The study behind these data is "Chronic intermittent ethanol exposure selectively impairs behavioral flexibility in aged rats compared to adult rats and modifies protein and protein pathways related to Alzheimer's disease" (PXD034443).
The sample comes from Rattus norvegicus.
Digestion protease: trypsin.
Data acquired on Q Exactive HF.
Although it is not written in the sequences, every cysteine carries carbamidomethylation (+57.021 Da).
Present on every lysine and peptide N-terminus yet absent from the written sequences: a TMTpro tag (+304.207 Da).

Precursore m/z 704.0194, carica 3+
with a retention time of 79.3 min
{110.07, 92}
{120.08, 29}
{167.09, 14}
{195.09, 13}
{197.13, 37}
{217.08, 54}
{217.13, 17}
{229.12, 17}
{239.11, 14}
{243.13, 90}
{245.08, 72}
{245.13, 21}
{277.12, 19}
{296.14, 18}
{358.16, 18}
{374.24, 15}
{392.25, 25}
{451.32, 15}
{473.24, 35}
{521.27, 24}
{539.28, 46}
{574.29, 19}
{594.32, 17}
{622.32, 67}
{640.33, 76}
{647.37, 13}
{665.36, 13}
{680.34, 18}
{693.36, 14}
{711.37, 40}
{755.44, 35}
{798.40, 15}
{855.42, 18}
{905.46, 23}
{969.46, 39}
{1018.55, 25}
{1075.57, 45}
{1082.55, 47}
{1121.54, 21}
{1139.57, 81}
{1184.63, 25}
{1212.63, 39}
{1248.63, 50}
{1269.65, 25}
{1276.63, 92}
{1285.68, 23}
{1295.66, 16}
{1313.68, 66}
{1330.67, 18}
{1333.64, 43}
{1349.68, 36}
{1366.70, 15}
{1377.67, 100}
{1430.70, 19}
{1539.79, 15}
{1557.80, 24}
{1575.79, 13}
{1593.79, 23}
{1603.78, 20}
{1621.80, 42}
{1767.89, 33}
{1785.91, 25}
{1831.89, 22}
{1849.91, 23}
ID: SM[Oxidation]TASGNLGHTPFLDEL
Confidence in the match: firm
PTMs: oxidation on M2 | Monoisotopic mass: 2109.0373 Da | Error: -0.4 ppm | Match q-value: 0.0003 | Protein: Cytochrome b-c1 complex subunit 2, mitochondrial (Uqcrc2, P32551) | Position in protein: 436-452 | Protein's organism: Rattus norvegicus | Order taken from the database: P12-F13, L14-D15, E16-L17
Assigned peaks:
{110.07, 92} (immonium H)
{120.08, 29} (immonium F)
{167.09, 14} (int GH-CO)
{195.09, 13} (int GH)
{197.13, 37} (?)
{217.08, 54} (int DE-CO)
{217.13, 17} (int PF-CO)
{229.12, 17} (int LD)
{239.11, 14} (int HT)
{243.13, 90} (y2-H2O)
{245.08, 72} (int DE)
{245.13, 21} (int PF)
{277.12, 19} (?)
{296.14, 18} (int GHT)
{358.16, 18} (y3-H2O)
{374.24, 15} (?)
{392.25, 25} (b1)
{451.32, 15} (?)
{473.24, 35} (int PFLD)
{521.27, 24} (b2-H2O)
{539.28, 46} (b2)
{574.29, 19} (?)
{594.32, 17} (?)
{622.32, 67} (b3-H2O)
{640.33, 76} (b3)
{647.37, 13} (b4-CH4SO)
{665.36, 13} (?)
{680.34, 18} (b11-H2O^2+)
{693.36, 14} (b4-H2O)
{711.37, 40} (b4)
{755.44, 35} (?)
{798.40, 15} (b5)
{855.42, 18} (b6)
{905.46, 23} (b7-CH4SO)
{969.46, 39} (b7)
{1018.55, 25} (b8-CH4SO)
{1075.57, 45} (b9-CH4SO)
{1082.55, 47} (b8)
{1121.54, 21} (?)
{1139.57, 81} (b9)
{1184.63, 25} (?)
{1212.63, 39} (b10-CH4SO)
{1248.63, 50} (a10)
{1269.65, 25} (?)
{1276.63, 92} (b10)
{1285.68, 23} (?)
{1295.66, 16} (?)
{1313.68, 66} (b11-CH4SO)
{1330.67, 18} (?)
{1333.64, 43} (?)
{1349.68, 36} (a11)
{1366.70, 15} (?)
{1377.67, 100} (b11)
{1430.70, 19} (?)
{1539.79, 15} (?)
{1557.80, 24} (b13-CH4SO)
{1575.79, 13} (?)
{1593.79, 23} (a13)
{1603.78, 20} (b13-H2O)
{1621.80, 42} (b13)
{1767.89, 33} (?)
{1785.91, 25} (b15-CH4SO)
{1831.89, 22} (b15-H2O)
{1849.91, 23} (b15)